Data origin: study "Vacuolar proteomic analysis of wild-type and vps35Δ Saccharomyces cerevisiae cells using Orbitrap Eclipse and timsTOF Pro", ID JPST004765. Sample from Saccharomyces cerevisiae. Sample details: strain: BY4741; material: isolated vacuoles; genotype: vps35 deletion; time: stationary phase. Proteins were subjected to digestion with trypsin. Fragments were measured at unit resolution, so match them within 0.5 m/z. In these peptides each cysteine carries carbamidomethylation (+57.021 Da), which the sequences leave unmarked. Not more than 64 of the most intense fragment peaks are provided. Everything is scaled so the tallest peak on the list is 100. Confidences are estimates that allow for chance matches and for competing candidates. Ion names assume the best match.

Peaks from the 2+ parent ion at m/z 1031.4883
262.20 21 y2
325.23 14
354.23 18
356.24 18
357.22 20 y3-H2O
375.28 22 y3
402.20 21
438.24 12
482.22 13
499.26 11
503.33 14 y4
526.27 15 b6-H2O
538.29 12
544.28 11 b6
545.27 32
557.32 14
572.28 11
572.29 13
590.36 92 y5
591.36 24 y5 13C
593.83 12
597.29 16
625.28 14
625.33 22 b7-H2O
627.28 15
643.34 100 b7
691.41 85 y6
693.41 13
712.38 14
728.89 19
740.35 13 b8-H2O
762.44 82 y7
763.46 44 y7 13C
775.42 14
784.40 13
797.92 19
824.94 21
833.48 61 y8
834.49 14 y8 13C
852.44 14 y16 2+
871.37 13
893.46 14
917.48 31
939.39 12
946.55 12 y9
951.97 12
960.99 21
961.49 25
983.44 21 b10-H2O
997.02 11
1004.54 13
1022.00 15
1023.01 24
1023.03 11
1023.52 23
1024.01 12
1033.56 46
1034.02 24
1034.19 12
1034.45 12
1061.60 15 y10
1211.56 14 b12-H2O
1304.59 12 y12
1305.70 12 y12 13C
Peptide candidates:
* AASEGQVDNEDLAATSQLSR 99%
Chemical formula: C82H136N26O36
Mass error: +0.5 ppm
Share of listed intensity explained: 52%
Bonds covered: 13 of 19
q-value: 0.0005
Protein: ATP-dependent permease PDR12 (PDR12, Q02785)
Taxon: Saccharomyces cerevisiae
Observed mass: 2060.962 Da
Cleavage: one end was not made by the enzyme